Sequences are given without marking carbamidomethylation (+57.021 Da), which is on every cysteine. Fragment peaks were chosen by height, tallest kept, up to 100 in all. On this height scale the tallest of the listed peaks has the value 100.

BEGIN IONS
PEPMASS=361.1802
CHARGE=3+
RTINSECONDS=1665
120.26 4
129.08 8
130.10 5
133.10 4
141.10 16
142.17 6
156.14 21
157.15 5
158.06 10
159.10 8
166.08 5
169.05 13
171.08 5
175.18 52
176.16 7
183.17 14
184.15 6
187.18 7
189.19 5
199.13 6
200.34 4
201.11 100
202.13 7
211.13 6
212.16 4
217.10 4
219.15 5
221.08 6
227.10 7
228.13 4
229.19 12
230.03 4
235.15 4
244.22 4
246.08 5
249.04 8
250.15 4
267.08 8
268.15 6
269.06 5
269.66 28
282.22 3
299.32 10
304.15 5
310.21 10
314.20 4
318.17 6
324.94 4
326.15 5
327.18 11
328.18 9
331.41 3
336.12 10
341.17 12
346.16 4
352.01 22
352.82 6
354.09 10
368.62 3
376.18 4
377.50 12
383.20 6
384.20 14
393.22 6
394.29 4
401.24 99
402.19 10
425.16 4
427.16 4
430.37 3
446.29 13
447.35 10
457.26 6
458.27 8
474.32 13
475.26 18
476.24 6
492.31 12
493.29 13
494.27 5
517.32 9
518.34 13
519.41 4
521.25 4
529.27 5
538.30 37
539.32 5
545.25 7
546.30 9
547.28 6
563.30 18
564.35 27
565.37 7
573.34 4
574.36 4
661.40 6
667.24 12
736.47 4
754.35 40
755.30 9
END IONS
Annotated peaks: 201.11 [a2], 401.24 [y3], 175.18 [y1], 754.35 [y6], 538.30 [y4], 269.66 [y4 2+], 384.20 [y3-NH3], 667.24 [y5], 229.19 [b2], 341.17 [b6 2+], 402.19 [y3 iso1], 310.21 [b3-H2O], 755.30 [y6 iso1], 211.13 [b2-H2O], 383.20 [y3-H2O], 539.32 [y4 iso1], 304.15 [y2]
Leading candidate: DIVSEHPER
Conf.: 99%
Close rivals: none
PTMs: none
Calculated monoisotopic mass: 1080.5200 Da
Precursor error: -1.1 ppm
Explained intensity: 43%
Cleavages seen: 7 of 8
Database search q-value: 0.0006

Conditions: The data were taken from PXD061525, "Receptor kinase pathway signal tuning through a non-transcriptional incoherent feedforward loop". The sample analysed here came from Arabidopsis thaliana. Recorded for this sample: treatment: CLE45 peptide; material: roots; dose: 20 nM; time: 3 h treatment; extract: anti-GFP immunoprecipitate, gel lane 15-250 kDa. The proteins had been digested by trypsin. Instrument | Orbitrap Fusion. Expect fragment mass errors of up to 0.5 m/z.